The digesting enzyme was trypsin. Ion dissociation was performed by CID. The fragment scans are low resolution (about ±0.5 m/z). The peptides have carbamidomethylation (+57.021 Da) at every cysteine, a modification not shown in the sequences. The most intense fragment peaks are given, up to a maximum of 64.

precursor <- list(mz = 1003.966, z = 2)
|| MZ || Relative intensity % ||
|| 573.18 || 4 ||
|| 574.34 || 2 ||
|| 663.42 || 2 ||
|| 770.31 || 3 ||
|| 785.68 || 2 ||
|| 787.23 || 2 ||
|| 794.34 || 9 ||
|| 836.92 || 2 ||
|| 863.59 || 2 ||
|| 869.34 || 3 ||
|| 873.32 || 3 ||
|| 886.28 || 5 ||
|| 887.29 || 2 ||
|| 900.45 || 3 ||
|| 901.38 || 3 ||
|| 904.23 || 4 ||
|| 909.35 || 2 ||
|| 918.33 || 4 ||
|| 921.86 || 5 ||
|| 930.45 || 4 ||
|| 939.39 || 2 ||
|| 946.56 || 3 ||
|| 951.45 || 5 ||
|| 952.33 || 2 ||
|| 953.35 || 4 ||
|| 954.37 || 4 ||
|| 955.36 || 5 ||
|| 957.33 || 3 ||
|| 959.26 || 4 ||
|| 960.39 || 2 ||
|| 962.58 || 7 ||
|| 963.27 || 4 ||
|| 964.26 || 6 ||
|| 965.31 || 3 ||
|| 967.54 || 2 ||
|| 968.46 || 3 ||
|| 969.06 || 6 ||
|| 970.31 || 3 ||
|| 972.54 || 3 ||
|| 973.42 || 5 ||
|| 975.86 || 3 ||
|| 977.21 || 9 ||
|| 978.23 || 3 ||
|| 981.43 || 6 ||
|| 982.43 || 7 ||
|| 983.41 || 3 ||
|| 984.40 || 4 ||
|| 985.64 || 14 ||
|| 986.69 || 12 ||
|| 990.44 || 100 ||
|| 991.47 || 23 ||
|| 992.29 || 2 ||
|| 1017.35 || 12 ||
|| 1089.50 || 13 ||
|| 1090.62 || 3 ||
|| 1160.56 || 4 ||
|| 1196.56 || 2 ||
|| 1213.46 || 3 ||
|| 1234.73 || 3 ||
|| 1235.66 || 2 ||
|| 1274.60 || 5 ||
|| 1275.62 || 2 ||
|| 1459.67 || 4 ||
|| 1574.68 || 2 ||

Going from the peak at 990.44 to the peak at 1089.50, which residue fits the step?
For a gap of 99.06, the match is valine (V), with residue mass 99.07.

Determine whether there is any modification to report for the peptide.
Negative.

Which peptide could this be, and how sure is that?
ISTMDGQNAVPVMNSADTR (confidence 99%)

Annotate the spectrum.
{"663.42": "y(6)+", "794.34": "y(7)+", "990.44": "y(9)+", "1089.50": "y(10)+", "1160.56": "y(11)+", "1274.60": "y(12)+", "1459.67": "y(14)+", "1574.68": "y(15)+", "918.33": "b(9)+", "1017.35": "b(10)+", "973.42": "y(9)-NH3+", "900.45": "b(9)-H2O+", "1196.56": "b(12)-NH3+", "991.47": "y(9)+ isotope", "1090.62": "y(10)+ isotope", "1275.62": "y(12)+ isotope"}

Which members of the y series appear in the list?
y6, y7, y9, y10, y11, y12, y14 and y15.

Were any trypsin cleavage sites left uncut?
None present.

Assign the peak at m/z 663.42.
The peak at m/z 663.42 is the ion y(6)+, which here means the last 6 residues (NSADTR), charge 1+.

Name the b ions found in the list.
b9 and b10.